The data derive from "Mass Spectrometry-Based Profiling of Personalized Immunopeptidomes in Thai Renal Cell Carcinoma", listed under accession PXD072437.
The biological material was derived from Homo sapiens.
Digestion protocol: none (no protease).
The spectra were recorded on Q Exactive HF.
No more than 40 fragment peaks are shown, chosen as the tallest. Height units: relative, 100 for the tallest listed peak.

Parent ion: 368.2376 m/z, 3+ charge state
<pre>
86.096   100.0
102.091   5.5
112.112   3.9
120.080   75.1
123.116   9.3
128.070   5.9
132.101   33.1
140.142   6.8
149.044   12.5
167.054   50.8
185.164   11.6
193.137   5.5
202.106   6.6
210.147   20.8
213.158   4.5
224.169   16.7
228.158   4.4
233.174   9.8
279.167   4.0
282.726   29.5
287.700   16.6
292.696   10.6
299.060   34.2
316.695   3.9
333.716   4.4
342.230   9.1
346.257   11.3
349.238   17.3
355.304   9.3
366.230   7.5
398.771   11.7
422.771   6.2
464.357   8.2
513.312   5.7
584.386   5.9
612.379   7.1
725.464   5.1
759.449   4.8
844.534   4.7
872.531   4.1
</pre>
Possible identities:
1. REKVVLVFL - 0.99
Molecular formula: C53H91N13O12 | Theoretical neutral mass: 1101.6910 Da | Error: -0.0 ppm | Intensity explained: 39% | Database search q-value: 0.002 | Taxon: Homo sapiens | Measured neutral mass: 1101.691 Da | Residues the ladder does not order: R1-V4
Ion assignments: 86.096 -> immonium L/I | 120.080 -> immonium F | 132.101 -> y1 | 612.379 -> b5 | 584.386 -> a5 | 513.312 -> b4 | 725.464 -> b6 | 279.167 -> y2